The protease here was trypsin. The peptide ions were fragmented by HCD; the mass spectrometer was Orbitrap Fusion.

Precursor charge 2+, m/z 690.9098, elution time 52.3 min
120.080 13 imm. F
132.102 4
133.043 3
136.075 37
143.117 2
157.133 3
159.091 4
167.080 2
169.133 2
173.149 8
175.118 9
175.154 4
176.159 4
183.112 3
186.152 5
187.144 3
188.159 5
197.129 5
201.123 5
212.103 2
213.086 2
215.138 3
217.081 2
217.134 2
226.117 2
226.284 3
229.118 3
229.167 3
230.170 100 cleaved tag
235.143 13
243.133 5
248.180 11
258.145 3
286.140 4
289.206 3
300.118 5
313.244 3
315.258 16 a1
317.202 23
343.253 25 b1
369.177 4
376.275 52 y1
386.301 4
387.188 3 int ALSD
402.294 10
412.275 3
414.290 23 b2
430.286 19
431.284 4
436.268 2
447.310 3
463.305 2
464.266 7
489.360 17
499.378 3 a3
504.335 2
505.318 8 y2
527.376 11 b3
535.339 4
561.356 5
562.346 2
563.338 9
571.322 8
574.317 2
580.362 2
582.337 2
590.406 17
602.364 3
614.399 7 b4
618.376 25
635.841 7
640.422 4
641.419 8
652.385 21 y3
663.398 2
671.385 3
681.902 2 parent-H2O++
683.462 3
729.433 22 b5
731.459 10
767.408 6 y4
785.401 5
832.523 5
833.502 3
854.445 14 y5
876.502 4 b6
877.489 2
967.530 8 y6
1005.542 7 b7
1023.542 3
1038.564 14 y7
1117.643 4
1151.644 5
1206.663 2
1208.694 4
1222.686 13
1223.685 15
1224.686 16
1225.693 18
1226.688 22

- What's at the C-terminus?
  Lysine [K].

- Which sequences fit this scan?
  (tmt)-LALSDFEK(tmt) [almost certain, 99%]